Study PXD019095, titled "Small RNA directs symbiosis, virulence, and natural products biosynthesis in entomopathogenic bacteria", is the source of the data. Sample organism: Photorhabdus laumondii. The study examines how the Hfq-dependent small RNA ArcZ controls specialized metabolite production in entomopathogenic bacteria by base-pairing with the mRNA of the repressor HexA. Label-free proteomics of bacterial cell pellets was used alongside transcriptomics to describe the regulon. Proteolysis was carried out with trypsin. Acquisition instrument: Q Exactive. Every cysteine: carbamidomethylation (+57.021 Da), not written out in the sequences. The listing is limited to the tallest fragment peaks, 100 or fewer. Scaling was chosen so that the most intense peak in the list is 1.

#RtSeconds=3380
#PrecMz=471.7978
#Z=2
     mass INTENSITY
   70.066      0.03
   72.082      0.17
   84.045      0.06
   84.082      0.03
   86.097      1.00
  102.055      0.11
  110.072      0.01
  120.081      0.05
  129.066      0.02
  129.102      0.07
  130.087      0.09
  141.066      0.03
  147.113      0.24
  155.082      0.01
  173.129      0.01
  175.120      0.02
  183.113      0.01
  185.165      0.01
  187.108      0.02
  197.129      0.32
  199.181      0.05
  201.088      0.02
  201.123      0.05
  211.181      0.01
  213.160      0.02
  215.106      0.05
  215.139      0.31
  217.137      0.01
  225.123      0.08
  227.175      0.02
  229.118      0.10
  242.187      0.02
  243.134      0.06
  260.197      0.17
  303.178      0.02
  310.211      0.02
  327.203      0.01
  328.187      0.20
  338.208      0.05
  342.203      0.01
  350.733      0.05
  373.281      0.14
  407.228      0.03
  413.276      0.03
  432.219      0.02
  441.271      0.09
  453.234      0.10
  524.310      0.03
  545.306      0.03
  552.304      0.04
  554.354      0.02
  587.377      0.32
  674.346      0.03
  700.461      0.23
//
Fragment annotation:
imm(L/I) 86.097
y5 587.377
a2 215.139
y1 147.113
y6 700.461
internal-LDV 328.187
y2 260.197
imm(V) 72.082
y3 373.281
a1 102.055
internal-LD 229.118
b4-18 453.234
y1-17 130.087
internal-LLDV 441.271
b2-18 225.123
y1-18 129.102
b2 243.134
imm(E-18) 84.045
internal-LL-28 199.181
b3-18 338.208
internal-DV 215.106
internal-LD-28 201.123
y6^2+ 350.733
b5-18 552.304
imm(K-17) 84.082
internal-LL 227.175
internal-VL 213.160
internal-DV-28 187.108
y2-18 242.187
internal-VL-28 185.165
internal-LLD 342.203
Peptide call: ELLDVLIK (0.99)
PTMs: none
Matched intensity: 84%
Bond coverage: 5 of 7
Order taken from the database: E1-L2, D4-V5